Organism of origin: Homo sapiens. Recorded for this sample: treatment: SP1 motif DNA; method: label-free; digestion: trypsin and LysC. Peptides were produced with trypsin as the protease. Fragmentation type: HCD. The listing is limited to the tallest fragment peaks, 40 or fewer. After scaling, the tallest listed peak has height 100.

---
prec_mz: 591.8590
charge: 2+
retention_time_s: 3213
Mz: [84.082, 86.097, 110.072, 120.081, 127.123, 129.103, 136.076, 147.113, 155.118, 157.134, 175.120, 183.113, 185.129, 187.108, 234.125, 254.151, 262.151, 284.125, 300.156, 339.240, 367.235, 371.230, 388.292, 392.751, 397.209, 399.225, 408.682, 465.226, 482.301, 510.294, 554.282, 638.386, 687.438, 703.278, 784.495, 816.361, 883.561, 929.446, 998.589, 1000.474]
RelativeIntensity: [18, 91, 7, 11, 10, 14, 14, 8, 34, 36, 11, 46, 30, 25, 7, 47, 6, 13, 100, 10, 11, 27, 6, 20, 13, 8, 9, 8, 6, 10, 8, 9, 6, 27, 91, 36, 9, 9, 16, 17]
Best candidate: LADVPGEILKK (prob. 99%)
PTMs: none
Chemical formula: C54H95N13O16
Precursor mass error: +1.2 ppm
Matched intensity: 65%
Protein: DNA mismatch repair protein Msh3 (MSH3, P20585)
Protein positions: 1075-1085
Precursor neutral mass: 1181.703 Da
Order not shown by the fragments: L1-A2, G6-I8, L9-K10
Matched peaks:
- 84.082: imm(K-17)
- 86.097: imm(L/I)
- 129.103: y1-18
- 147.113: y1
- 157.134: a2
- 185.129: b2
- 254.151: int(VPG)
- 284.125: int(PGE)
- 300.156: b3
- 371.230: a4
- 388.292: y3
- 392.751: y7^2
- 397.209: int(PGEI)
- 399.225: b4
- 510.294: b10-17^2
- 638.386: int(PGEILK)
- 687.438: y6
- 784.495: y7
- 883.561: y8
- 998.589: y9